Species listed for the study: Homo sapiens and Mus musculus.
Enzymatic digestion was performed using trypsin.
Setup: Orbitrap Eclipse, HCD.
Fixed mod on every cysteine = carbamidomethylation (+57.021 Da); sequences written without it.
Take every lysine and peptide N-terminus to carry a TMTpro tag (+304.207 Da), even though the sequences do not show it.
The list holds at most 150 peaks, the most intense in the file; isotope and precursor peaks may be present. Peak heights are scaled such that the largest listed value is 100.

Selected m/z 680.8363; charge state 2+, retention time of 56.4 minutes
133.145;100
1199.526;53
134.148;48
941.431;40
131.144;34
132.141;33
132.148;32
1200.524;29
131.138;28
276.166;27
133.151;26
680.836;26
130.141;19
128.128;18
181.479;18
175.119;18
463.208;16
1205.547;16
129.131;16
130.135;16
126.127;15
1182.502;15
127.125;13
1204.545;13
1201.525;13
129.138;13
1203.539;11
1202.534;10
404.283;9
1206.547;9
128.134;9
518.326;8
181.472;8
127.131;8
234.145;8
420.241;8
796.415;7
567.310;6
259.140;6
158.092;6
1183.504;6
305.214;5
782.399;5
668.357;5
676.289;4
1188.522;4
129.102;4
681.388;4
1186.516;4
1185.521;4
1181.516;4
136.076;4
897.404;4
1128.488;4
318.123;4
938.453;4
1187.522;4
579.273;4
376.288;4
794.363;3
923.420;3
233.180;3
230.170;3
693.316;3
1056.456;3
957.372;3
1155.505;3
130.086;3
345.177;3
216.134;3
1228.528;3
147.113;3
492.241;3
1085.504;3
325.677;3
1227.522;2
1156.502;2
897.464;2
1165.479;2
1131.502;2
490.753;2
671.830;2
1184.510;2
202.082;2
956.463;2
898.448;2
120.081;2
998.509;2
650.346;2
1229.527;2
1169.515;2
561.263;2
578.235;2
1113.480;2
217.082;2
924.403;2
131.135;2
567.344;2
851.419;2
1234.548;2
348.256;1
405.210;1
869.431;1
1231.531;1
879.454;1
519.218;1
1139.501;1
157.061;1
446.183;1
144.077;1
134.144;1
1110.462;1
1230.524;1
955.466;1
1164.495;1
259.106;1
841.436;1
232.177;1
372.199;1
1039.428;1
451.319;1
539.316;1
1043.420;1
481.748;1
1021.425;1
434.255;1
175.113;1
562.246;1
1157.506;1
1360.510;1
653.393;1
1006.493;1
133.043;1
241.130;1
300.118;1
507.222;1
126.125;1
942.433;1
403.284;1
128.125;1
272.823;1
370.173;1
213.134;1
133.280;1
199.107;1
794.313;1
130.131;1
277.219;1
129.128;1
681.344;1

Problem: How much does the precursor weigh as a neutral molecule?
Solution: The neutral mass is 1359.658 Da, from (m/z − 1.00728) × 2.

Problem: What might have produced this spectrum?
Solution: DFTNSSETR [0.99]

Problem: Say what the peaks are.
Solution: tag reporter 133.145 | tag reporter 134.148 | y8 941.431 | tag reporter 131.144 | tag reporter 132.141 | tag reporter 132.148 | tag reporter 131.138 | y2 276.166 | tag reporter 133.151 | p^2 680.836 | tag reporter 130.141 | tag reporter 128.128 | y1 175.119 | tag reporter 129.131 | tag reporter 130.135 | tag reporter 126.127 | tag reporter 127.125 | tag reporter 129.138 | tag reporter 128.134 | tag reporter 127.131 | b1 420.241 | b2 567.310 | y2-17 259.140 | y1-17 158.092 | tag ion 305.214 | b4 782.399 | b3 668.357 | y6-17 676.289 | b6-18 938.453 | y5 579.273 | y7 794.363 | y8-18 923.420 | y6 693.316 | y4 492.241 | b7 1085.504 | p-18^2 671.830 | b6 956.463 | Imm-F 120.081 | b3-18 650.346 | y5-18 561.263 | y8-17 924.403 | tag reporter 131.135 | b5-18 851.419 | y3 405.210 | b5 869.431 | tag reporter 134.144 | a5 841.436 | a2 539.316 | y5-17 562.246 | tag reporter 126.125 | y8 M+1 942.433 | tag reporter 128.125 | tag reporter 130.131 | tag reporter 129.128

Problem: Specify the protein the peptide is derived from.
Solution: CLIP-associating protein 2 (Clasp2, Q8BRT1, Mus musculus), residues 803 to 811.